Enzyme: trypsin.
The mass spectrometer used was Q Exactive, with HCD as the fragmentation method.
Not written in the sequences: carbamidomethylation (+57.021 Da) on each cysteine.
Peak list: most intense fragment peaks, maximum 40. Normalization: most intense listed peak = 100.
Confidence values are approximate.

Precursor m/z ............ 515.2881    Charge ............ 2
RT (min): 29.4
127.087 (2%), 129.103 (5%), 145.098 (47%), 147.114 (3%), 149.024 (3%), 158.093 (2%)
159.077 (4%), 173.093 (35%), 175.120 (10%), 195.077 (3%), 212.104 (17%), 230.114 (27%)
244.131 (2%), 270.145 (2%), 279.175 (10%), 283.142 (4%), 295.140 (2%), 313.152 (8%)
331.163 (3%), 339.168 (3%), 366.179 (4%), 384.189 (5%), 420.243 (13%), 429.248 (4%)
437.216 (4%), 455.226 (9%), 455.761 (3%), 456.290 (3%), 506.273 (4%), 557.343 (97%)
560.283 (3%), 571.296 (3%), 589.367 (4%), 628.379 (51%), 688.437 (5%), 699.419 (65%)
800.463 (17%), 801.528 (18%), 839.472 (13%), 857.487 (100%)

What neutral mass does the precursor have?
Neutral mass: 1028.562 Da; formula: (m/z − 1.00728) × 2.

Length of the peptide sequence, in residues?
11 residues long.

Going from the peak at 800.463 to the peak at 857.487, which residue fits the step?
The step is 57.024; glycine (G) has residue mass 57.021 and matches it.

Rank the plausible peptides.
1. TAGTAAPTALR - 99%

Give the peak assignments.
y9 = 857.49; y5 = 557.34; y7 = 699.42; y6 = 628.38; a2 = 145.10; b2 = 173.09; b3 = 230.11; y8 = 800.46; b3-H2O = 212.10; y9-H2O = 839.47; y9-H2O++ = 420.24; y1 = 175.12; y5++ = 279.18; b6-H2O = 455.23; b4-H2O = 313.15; b5-H2O = 384.19; internal-GT = 159.08; y9++ = 429.25; y10-H2O++ = 455.76; b4 = 331.16; y1-NH3 = 158.09; internal-TAA = 244.13; internal-APT = 270.15

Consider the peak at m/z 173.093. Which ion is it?
m/z 173.093 is assigned as b2, that is, the first 2 residues (TA), charge 1+.